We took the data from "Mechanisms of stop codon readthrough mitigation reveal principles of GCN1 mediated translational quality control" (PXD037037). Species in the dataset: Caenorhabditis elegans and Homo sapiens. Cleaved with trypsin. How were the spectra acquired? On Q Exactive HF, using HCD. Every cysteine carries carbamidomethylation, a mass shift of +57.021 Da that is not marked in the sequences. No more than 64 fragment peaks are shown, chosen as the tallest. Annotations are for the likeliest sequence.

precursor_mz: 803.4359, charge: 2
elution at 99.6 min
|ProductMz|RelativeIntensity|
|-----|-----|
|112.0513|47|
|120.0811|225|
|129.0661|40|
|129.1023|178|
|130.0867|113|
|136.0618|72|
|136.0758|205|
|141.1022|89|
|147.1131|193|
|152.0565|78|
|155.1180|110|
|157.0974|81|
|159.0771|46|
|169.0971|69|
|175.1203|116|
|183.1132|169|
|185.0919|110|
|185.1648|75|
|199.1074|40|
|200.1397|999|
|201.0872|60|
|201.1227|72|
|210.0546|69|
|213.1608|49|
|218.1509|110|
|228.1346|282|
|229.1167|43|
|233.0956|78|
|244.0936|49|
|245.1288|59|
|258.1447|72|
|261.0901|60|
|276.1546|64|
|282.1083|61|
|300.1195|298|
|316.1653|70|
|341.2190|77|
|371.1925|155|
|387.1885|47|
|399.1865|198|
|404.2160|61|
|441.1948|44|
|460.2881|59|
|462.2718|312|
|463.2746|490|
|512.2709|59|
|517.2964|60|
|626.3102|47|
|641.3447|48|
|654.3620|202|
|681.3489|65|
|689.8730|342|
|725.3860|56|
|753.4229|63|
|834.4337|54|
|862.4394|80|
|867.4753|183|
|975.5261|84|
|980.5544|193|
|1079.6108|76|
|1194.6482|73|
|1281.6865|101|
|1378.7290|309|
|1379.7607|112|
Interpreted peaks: [(147.1131, "y1"), (276.1546, "y2"), (404.2160, "y3"), (517.2964, "y4"), (654.3620, "y5"), (753.4229, "y6"), (867.4753, "y7"), (980.5544, "y8"), (1079.6108, "y9"), (1194.6482, "y10"), (1281.6865, "y11"), (641.3447, "y11^2"), (1378.7290, "y12"), (689.8730, "y12^2"), (228.1346, "b2"), (626.3102, "b6"), (129.1023, "y1-H2O"), (130.0867, "y1-NH3"), (258.1447, "y2-H2O"), (387.1885, "y3-NH3"), (681.3489, "y12-NH3^2"), (200.1397, "a2"), (157.0974, "PS-CO internal"), (185.0919, "PS internal"), (185.1648, "VI-CO internal"), (213.1608, "VI internal"), (282.1083, "PSD-H2O internal"), (300.1195, "PSD internal"), (371.1925, "LQE internal"), (399.1865, "PSDV internal"), (512.2709, "PSDVI internal")]
Sequence: NIPSDVINVHLQEK
Confidence: 0.99
PTMs: none
Calculated monoisotopic mass: 1604.8522 Da
Explained intensity: 59%
Bond coverage: 12 of 13
Protein match: Glutathione S-transferase omega (C02D5.4, D7SFI3)
Position in protein: 49-62